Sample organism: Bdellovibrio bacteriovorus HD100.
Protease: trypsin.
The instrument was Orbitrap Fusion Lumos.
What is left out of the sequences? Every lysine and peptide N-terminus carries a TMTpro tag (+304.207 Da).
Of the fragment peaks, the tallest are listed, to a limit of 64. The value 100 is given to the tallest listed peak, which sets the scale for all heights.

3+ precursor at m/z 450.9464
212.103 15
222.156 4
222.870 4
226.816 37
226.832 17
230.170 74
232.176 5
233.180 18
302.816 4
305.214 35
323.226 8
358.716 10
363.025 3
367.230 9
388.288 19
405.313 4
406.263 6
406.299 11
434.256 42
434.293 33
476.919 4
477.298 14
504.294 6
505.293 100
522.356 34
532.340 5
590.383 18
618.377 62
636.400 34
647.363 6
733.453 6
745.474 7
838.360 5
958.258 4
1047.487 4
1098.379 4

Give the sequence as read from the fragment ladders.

The neutral mass is 1349.817 Da for the 3+ precursor at m/z 450.9464.

In the y series, reading runs from the C-terminus and begins at water plus a proton (19.018):
y2 522.356: +503.338 = a gap, perhaps A + K(+304.21)
y3 636.400: +114.044 = N
y4 733.453: +97.053 = P
From the end of the y ladder to the whole peptide (MH+): 617.37 = an unread stretch

Starting from a proton (1.007), the b series reads from the N-terminus:
b1 434.256: +433.249 = E with the terminal +304.21
b2 505.293: +71.037 = A
b3 618.377: +113.084 = L/I

So far the sequence reads EALPN(503.338 Da), with masses in place of the unread parts. L stands for leucine or isoleucine, which have the same mass.

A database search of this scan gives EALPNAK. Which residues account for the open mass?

Gap 503.338 -> AK(tmtpro) (503.339)
Whole peptide: calculated 1349.816 Da, measured 1349.817.

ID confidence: 0.95
Identified fragments:
mz,ion
505.293,b2
618.377,b3
434.256,b1
305.214,whole tag
522.356,y2
636.400,y3
434.293,y1-NH3
590.383,a3
212.103,PN internal
477.298,a2
358.716,y4-NH3++
367.230,y4++
406.263,a1
733.453,y4